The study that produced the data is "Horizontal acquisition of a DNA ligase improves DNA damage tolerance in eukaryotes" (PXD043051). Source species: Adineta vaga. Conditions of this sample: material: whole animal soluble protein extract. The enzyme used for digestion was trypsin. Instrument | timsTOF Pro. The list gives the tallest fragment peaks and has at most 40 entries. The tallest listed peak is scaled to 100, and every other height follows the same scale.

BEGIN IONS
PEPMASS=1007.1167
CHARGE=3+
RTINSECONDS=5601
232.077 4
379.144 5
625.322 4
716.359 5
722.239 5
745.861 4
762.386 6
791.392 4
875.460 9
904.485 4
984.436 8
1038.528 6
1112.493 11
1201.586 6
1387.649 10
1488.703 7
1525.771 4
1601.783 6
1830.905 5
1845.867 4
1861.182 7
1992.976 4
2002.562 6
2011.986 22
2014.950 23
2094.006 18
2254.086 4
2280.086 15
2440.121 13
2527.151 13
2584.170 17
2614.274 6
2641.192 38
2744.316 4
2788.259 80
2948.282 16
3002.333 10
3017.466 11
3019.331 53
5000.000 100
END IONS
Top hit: AC(cam)FGGSC(cam)WTYDILTGEYYLHTFTEK, possible, 50%; else AC(cam)FGGSC(cam)WTYDIITGEYYLHTFTEK, possible, 50%
Precursor neutral mass: 3018.328 Da
Explained peaks, assuming the first: 232.077 = b2, 379.144 = b3, 625.322 = y5, 722.239 = b7-H2O, 762.386 = y6, 875.460 = y7, 1038.528 = y8, 1201.586 = y9, 1387.649 = y11, 1488.703 = y12, 1601.783 = y13, 1992.976 = y16, 2094.006 = y17, 2280.086 = y18, 2440.121 = y19, 2527.151 = y20, 2584.170 = y21, 2641.192 = y22, 2788.259 = y23, 2948.282 = y24, 3019.331 = parent